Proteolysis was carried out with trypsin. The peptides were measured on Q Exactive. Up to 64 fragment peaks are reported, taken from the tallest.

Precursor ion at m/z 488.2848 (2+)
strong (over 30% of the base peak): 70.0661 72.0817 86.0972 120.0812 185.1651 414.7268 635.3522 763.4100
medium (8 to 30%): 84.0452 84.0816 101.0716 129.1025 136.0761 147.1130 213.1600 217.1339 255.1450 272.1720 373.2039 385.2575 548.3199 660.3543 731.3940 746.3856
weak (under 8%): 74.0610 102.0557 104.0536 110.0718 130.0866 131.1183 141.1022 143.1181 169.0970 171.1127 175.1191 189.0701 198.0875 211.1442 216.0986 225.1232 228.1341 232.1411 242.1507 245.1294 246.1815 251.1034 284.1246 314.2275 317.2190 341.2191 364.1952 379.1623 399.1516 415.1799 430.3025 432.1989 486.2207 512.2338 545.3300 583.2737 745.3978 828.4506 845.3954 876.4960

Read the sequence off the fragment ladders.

With m/z 488.2848 and charge 2+, the precursor has a neutral mass of 974.555 Da.

From the C-terminus, the y series, with water plus one proton (19.018) as its origin:
y1 175.1191: +156.1013 = R
y2 272.1720: +97.0529 = P
y3 385.2575: +113.0855 = L/I
y4 548.3199: +163.0624 = Y
y5 635.3522: +87.0323 = S
y6 763.4100: +128.0578 = Q
y7 876.4960: +113.0860 = L/I
From: last y ion; to: whole peptide (MH+); difference: 99.07 = V

Series: b; read from: N-terminus; start: a proton (1.007):
b2 213.1600: +212.1527 = a gap, perhaps L/I + V
b3 341.2191: +128.0591 = Q

VIQSYLPR is the matched peptide, and its calculated mass is 974.555 Da. The steps do not tell L from I, so the letters chosen there are not shown by the ladders.

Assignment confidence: 99%
Annotation:
imm(L/I)	86.0972
a(2)	185.1651
y(6)	763.4100
imm(V)	72.0817
imm(P)	70.0661
y(5)	635.3522
y(2)	272.1720
imm(Q)	101.0716
y(6)-H2O²⁺	373.2039
b(2)	213.1600
y(2)-NH3	255.1450
imm(Q-NH3)	84.0452
y(6)-NH3	746.3856
y(4)	548.3199
y(3)	385.2575
imm(Y)	136.0761
y(1)	175.1191
y(6)-H2O	745.3978
int. IQ	242.1507
b(3)	341.2191
int. QS	216.0986
int. QS-H2O	198.0875
y(7)	876.4960
int. QSY	379.1623
int. SY	251.1034
int. LP	211.1442
Probably mixed in: FPADDIAVK/2 at m/z 488.26, with y(1) 147.1130, b(2) 245.1294, y(2) 246.1815, y(3) 317.2190, y(4) 430.3025, y(5) 545.3300, y(6) 660.3543, y(7) 731.3940, y(8) 828.4506